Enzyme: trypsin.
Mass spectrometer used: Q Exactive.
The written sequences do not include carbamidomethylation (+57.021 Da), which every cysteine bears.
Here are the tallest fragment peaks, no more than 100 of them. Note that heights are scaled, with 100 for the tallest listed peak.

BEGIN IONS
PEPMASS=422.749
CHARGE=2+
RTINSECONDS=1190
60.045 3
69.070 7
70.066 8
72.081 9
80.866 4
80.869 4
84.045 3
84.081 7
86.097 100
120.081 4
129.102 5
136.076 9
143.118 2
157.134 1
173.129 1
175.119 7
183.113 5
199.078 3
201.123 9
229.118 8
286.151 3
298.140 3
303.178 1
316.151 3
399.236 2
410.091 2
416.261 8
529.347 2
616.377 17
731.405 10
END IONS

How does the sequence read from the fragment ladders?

The precursor at m/z 422.749, charge 2+, has a neutral mass of 843.483 Da.

y series, read from the C-terminus, beginning at water plus a proton (19.018):
y1 175.119: +156.101 = R
y2 303.178: +128.059 = Q
y3 416.261: +113.083 = L/I
y4 529.347: +113.086 = L/I
y5 616.377: +87.030 = S
y6 731.405: +115.028 = D
Gap between the last y ion and the whole peptide (MH+): 113.09 = L/I

b-ion series, N-terminus onward, starting at 1.007 (a proton):
b2 229.118: +228.111 = perhaps D + L/I, or E + V, or M + P (order unknown)
b3 316.151: +87.033 = S

The matching peptide is IDSIIQR; 843.481 Da is its calculated mass. The masses do not tell L from I, so that choice is not read from the ladders.

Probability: 0.99
Identified fragments:
* 86.097 = Imm-L/I
* 616.377 = y5
* 731.405 = y6
* 201.123 = a2
* 416.261 = y3
* 229.118 = b2
* 175.119 = y1
* 316.151 = b3
* 84.045 = Imm-Q-NH3
* 286.151 = y2-NH3
* 298.140 = b3-H2O
* 60.045 = Imm-S
* 399.236 = y3-NH3
* 529.347 = y4
* 303.178 = y2